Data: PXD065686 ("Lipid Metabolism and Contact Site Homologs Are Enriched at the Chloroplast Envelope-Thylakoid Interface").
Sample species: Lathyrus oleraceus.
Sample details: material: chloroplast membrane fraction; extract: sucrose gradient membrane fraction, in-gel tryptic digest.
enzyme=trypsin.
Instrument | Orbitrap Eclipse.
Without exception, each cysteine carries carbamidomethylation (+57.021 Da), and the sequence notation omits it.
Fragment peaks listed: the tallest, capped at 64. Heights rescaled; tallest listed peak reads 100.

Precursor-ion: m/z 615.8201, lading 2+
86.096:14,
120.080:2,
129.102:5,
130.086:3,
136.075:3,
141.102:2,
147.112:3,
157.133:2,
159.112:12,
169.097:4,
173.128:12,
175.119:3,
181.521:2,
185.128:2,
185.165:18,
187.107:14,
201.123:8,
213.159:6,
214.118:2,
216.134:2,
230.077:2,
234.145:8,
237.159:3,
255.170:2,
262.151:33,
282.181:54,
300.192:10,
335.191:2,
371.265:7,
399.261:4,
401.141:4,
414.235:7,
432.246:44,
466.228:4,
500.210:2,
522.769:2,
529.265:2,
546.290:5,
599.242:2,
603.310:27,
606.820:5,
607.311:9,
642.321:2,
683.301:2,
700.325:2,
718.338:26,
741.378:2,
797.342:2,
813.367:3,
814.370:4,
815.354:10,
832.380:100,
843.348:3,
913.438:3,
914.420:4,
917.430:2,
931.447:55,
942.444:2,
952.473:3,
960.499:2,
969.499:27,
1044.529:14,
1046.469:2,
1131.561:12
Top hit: VSLVNDGNPTSK (confident)
Modifications: none
Formula: C51H87N15O20
Monoisotopic mass: 1229.6252 Da
Error: +0.4 ppm
Taxon: Pisum sativum
Order not fixed by the main ion series: none
Fragment annotation: y1 147.112 | y2 234.145 | y3 335.191 | y4 432.246 | y5 546.290 | y6 603.310 | y7 718.338 | y8 832.380 | y9 931.447 | y9++ 466.228 | y10 1044.529 | y10++ 522.769 | y11 1131.561 | b2 187.107 | b3 300.192 | b4 399.261 | y1-H2O 129.102 | y1-NH3 130.086 | y2-H2O 216.134 | y4-H2O 414.235 | y5-NH3 529.265 | y7-H2O 700.325 | y8-H2O 814.370 | y8-NH3 815.354 | y9-H2O 913.438 | y9-NH3 914.420 | b2-H2O 169.097 | b3-H2O 282.181 | a2 159.112 | a4 371.265 | prec-H2O++ 606.820 | prec-NH3++ 607.311 | int SL-CO 173.128 | int LV-CO 185.165 | int SL 201.123 | int LV 213.159 | int VN 214.118 | int ND 230.077 | int NDGN 401.141 | imm(L/I) 86.096